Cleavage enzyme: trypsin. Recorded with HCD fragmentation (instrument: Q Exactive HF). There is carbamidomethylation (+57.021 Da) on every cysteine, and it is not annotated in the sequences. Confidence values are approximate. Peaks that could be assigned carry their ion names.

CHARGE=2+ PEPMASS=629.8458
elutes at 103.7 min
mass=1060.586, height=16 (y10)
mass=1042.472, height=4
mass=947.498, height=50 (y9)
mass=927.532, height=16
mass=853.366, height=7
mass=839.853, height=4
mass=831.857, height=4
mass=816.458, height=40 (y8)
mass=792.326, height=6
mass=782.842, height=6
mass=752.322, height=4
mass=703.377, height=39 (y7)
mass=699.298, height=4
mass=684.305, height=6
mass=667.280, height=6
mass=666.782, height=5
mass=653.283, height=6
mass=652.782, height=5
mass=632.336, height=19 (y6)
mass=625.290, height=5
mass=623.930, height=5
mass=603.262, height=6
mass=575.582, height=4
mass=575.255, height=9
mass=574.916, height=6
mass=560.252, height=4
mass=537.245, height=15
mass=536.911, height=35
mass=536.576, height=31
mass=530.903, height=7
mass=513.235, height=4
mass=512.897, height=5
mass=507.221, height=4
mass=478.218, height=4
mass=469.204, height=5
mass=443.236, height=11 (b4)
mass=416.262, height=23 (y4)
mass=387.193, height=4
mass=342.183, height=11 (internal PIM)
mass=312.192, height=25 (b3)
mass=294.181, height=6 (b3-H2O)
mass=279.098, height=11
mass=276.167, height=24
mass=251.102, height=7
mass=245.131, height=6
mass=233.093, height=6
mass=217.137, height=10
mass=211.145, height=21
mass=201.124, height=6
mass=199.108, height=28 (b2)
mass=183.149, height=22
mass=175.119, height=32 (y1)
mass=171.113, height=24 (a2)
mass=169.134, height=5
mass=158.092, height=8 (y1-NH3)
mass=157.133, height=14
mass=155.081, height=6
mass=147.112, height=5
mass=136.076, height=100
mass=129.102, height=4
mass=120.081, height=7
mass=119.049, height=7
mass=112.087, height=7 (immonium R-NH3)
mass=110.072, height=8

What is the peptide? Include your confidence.
TPIMLATDVAAR
Probability correct: 99%